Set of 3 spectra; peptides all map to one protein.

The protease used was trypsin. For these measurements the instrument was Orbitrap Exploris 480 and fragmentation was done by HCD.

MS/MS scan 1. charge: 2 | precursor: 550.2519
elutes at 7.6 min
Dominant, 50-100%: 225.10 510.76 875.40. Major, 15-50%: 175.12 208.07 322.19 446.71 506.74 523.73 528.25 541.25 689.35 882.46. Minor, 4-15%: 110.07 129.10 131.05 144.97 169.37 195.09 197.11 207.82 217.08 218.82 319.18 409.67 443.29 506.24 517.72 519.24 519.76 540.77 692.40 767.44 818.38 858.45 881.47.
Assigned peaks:
| m/z | ion |
|---|---|
| 875.40 | y7 |
| 225.10 | b2 |
| 506.74 | y8++ |
| 175.12 | y1 |
| 541.25 | precursor-H2O++ |
| 689.35 | y5 |
| 322.19 | y2 |
| 110.07 | imm H |
| 197.11 | a2 |
| 818.38 | y6 |
| 195.09 | int(HG) |
Sequence: SHGETHEFR [confident]

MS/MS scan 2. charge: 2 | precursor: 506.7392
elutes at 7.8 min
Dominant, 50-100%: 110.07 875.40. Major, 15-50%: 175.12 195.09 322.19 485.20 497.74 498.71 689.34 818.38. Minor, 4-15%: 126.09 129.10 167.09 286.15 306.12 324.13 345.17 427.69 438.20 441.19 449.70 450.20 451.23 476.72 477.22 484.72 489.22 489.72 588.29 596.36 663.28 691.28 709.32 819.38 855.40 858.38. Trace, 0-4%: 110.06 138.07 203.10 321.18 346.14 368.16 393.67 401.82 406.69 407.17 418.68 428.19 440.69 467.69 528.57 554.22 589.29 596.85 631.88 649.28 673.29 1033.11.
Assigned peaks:
| m/z | ion |
|---|---|
| 110.07 | imm H |
| 875.40 | y7 |
| 497.74 | precursor-H2O++ |
| 195.09 | b2 |
| 322.19 | y2 |
| 175.12 | y1 |
| 689.34 | y5 |
| 818.38 | y6 |
| 438.20 | y7++ |
| 167.09 | a2 |
| 588.29 | y4 |
| 451.23 | y3 |
| 306.12 | b3-H2O |
| 324.13 | b3 |
| 345.17 | y5++ |
| 858.38 | y7-NH3 |
| 691.28 | b6 |
| 346.14 | b6++ |
| 407.17 | b4-H2O |
| 368.16 | int(ETH) |
Sequence: HGETHEFR [confident]

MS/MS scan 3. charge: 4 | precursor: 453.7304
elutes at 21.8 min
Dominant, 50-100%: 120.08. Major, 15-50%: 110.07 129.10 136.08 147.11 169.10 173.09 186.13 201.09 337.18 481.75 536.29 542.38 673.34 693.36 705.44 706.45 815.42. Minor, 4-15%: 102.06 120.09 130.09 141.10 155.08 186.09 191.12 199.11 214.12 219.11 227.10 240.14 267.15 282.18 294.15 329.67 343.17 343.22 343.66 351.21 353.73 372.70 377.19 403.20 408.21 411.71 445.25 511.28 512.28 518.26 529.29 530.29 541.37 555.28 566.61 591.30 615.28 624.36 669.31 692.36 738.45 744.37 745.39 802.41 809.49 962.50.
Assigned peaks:
| m/z | ion |
|---|---|
| 120.08 | imm F |
| 136.08 | imm Y |
| 129.10 | y1-H2O |
| 110.07 | imm H |
| 536.29 | y5 |
| 481.75 | y9++ |
| 673.34 | y6 |
| 337.18 | y6++ |
| 169.10 | b3-H2O++ |
| 815.42 | y8 |
| 147.11 | y1 |
| 130.09 | y1-NH3 |
| 408.21 | y8++ |
| 744.37 | y7 |
| 372.70 | y7++ |
| 555.28 | y10++ |
| 102.06 | imm E |
| 962.50 | y9 |
| 219.11 | int(AF) |
| 191.12 | int(AF-CO) |
| 343.66 | b6-NH3++ |
| 199.11 | a2 |
| 518.26 | b4 |
| 240.14 | y4++ |
| 227.10 | b2 |
| 343.17 | b6-H2O++ |
| 186.09 | int(NA) |
| 351.21 | y3 |
| 615.28 | b5-NH3 |
Sequence: PEKYNAFFAAHGQGFK [confident]

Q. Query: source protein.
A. Chaperone protein HtpG (htpG, A0A4P6HHB8, Solidesulfovibrio carbinolicus).

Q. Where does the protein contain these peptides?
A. SHGETHEFR (4-12), HGETHEFR (5-12), PEKYNAFFAAHGQGFK (359-374).

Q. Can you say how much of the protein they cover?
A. 25 of the 639 residues, or 4%.